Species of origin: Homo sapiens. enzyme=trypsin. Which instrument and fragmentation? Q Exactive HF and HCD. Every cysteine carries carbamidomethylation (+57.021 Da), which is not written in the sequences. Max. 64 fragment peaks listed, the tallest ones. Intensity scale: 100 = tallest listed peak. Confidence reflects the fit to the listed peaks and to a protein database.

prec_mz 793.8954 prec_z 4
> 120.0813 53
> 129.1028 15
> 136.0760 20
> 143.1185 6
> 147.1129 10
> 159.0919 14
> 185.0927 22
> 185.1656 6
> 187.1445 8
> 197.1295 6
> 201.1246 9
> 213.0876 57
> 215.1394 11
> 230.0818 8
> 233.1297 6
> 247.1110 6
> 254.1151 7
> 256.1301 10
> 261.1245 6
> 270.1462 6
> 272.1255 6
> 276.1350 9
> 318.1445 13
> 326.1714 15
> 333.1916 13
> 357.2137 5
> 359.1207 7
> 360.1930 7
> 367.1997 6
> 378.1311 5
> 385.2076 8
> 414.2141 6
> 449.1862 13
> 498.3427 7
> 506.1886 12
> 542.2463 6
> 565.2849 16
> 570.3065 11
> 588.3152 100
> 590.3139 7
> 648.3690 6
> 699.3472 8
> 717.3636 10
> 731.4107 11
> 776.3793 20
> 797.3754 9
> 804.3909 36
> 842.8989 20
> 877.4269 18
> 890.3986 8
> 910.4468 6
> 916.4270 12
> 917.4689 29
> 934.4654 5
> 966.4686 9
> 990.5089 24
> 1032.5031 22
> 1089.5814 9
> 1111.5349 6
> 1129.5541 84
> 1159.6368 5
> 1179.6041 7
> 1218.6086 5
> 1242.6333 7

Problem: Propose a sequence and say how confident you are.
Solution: KKEVYM[+15.9949]PSSIFQDDFVIPDISEPGTWK 99%

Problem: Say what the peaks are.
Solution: 120.0813 is F immonium | 129.1028 is b2²⁺ | 136.0760 is Y immonium | 147.1129 is y1 | 159.0919 is W immonium | 185.0927 is internal-PS | 201.1246 is internal-SI | 213.0876 is internal-PD | 254.1151 is internal-PSS-H2O | 256.1301 is internal-PGT | 272.1255 is internal-PSS | 276.1350 is internal-FQ | 326.1714 is internal-IPD | 333.1916 is y2 | 357.2137 is internal-KEV | 359.1207 is internal-QDD | 378.1311 is internal-DDF | 385.2076 is internal-PSSI | 506.1886 is internal-FQDD | 542.2463 is internal-PDISE | 565.2849 is y10²⁺ | 570.3065 is y5-H2O | 588.3152 is y5 | 590.3139 is b10²⁺ | 648.3690 is b5 | 699.3472 is y6-H2O | 717.3636 is y6 | 731.4107 is b6-CH4SO | 776.3793 is b13-H2O²⁺ | 804.3909 is y7 | 842.8989 is b14²⁺ | 916.4270 is b15²⁺ | 917.4689 is y8 | 1032.5031 is y9 | 1111.5349 is y10-H2O | 1129.5541 is y10 | 1179.6041 is b10 | 1242.6333 is y11

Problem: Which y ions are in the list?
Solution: y1, y2, y5, y6, y7, y8, y9, y10 and y11.

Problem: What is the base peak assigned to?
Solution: The signal at m/z 588.3152 corresponds to y5, namely the last 5 residues (PGTWK), charge 1+.